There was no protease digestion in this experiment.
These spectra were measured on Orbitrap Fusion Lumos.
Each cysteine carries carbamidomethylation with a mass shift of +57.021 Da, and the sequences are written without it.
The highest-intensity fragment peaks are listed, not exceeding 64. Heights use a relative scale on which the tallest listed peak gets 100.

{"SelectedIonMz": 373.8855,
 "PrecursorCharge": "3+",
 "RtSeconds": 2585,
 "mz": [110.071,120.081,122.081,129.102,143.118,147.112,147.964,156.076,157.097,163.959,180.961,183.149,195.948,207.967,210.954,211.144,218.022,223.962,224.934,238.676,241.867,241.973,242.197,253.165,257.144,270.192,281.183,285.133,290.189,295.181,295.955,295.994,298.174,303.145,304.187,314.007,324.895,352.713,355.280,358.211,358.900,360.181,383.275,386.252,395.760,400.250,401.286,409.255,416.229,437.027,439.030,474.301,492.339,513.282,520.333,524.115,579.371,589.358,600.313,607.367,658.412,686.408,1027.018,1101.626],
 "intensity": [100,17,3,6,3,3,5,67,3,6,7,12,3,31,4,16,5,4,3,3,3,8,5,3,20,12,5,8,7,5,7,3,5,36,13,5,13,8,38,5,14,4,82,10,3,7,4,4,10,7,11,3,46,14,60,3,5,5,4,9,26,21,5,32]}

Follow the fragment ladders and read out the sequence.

Taking the precursor at m/z 373.8855 with its charge of 3+, we get a neutral mass of 1118.635 Da.

The y ions, taken from the C-terminus, build up from water plus a proton (19.018):
y1 156.076: +137.058 = H
y2 303.145: +147.069 = F
y3 416.229: +113.084 = L/I
y4 513.282: +97.053 = P
y5 600.313: +87.031 = S
Between the last y ion and the whole peptide (MH+): 519.33 = residues left unassigned

b series | from N-terminus | start H+ (1.007):
b2 270.192: +269.185 = perhaps L/I + R (order unknown)
b3 383.275: +113.083 = L/I
b4 520.333: +137.058 = H
b5 607.367: +87.034 = S

Partial sequence: <269.185>LHSPLFH. Leu and Ile weigh the same, so both are written L.

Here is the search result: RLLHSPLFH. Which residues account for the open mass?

269.185 Da is RL, whose residues add up to 269.185.
Whole peptide: calculated 1118.635 Da, measured 1118.635.

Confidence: firm, 99%
Fragment assignments: 110.071 [H immonium], 120.081 [F immonium], 156.076 [y1], 183.149 [internal PL-CO], 211.144 [internal PL], 242.197 [a2], 253.165 [b2-NH3], 257.144 [y4^2+], 270.192 [b2], 285.133 [y2-H2O], 295.181 [b5-H2O^2+], 298.174 [internal SPL], 303.145 [y2], 304.187 [b5^2+], 352.713 [b6^2+], 355.280 [a3], 358.211 [internal PLF], 360.181 [y6-H2O^2+], 383.275 [b3], 400.250 [b7-H2O^2+], 409.255 [b7^2+], 416.229 [y3], 492.339 [a4], 513.282 [y4], 520.333 [b4], 579.371 [a5], 589.358 [b5-H2O], 600.313 [y5], 607.367 [b5], 686.408 [b6-H2O]